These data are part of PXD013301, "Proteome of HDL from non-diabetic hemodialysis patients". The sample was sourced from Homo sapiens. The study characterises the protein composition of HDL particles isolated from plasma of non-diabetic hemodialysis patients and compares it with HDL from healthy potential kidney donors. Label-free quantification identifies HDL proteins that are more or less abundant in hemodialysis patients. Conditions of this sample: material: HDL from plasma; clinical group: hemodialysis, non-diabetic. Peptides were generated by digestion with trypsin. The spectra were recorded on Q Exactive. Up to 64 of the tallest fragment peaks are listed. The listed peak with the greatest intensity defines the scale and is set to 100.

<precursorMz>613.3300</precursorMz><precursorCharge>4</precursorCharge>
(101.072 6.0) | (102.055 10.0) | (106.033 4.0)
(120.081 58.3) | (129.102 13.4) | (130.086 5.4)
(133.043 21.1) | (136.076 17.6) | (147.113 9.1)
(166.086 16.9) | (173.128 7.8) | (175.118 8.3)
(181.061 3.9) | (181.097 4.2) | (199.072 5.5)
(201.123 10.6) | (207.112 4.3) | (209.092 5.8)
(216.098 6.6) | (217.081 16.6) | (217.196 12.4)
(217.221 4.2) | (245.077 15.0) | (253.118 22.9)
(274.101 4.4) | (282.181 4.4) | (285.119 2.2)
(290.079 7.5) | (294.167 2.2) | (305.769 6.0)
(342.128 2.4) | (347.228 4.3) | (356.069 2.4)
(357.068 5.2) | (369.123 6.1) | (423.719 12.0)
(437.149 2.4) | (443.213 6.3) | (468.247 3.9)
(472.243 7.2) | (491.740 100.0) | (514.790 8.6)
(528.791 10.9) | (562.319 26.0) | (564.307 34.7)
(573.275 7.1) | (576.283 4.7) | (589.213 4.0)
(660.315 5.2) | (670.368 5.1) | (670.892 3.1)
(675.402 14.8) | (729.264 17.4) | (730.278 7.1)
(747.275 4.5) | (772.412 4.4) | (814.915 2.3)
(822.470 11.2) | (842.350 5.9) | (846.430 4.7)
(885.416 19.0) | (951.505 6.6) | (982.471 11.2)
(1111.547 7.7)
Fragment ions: y1 +K at 147.113, y3 +SI at 347.228, y5 +SQ at 562.319, y6 +I at 675.402, y7 +F at 822.470, y8 +E at 951.505, y9 +C[+57.0215] at 1111.547, b2 +HR at 294.167, b7 at 846.430, b7^2+ at 423.719, b8^2+ +P at 472.243, b9^2+ +L at 528.791, b10^2+ +A at 564.307, b14^2+ at 814.915, y1-H2O at 129.102, y1-NH3 at 130.086, b3-H2O^2+ at 207.112, internal PLA at 282.181, internal C[+57.0215]EF at 437.149, imm(Q) at 101.072, imm(E) at 102.055, imm(F) at 120.081, imm(C(cam)) at 133.043
Best candidate: HRHSITNPLAVLC[+57.0215]EFISQSIK [99%]
Chemical formula: C108H176N32O31S
Calculated mass: 2449.2900 Da
Precursor error: +0.4 ppm
Explained intensity: 40%
Source protein: Apolipoprotein B-100 (APOB, P04114)
Position in protein: 3182-3202
Observed mass: 2449.291 Da